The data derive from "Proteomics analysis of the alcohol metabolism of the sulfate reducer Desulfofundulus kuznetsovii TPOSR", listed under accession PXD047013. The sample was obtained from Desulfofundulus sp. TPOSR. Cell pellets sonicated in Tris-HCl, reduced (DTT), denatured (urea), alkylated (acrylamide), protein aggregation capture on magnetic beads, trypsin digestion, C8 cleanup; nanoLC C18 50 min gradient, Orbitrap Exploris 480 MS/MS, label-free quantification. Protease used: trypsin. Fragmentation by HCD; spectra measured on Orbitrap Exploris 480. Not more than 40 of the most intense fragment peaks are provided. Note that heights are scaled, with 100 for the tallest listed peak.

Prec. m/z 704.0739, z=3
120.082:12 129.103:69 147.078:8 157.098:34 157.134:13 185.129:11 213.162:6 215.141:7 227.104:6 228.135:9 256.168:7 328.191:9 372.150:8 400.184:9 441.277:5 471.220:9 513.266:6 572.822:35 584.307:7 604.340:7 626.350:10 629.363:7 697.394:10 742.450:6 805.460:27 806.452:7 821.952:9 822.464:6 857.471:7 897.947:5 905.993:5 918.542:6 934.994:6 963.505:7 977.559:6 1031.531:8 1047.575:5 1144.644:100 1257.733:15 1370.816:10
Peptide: GVAGGADVILIPEIPYRIEK
Probability correct: 90%
Modifications: none
Theoretical neutral mass: 2109.1834 Da
Matched intensity: 65%
Bonds covered: 9 of 19
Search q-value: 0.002
Measured neutral mass: 2109.200 Da
Peptide ends: one end was not made by the enzyme
Order taken from the database: G1-V2, G4-V8, P15-K20
Peak annotations: 805.460 y6, 918.542 y7, 1047.575 y8, 1144.644 y9, 572.822 y9^2, 1257.733 y10, 629.363 y10^2, 1370.816 y11, 742.450 y12^2, 977.559 y18^2, 157.098 b2, 228.135 b3, 129.103 a2, 213.162 internal-VI, 227.104 internal-PE, 328.191 internal-DVI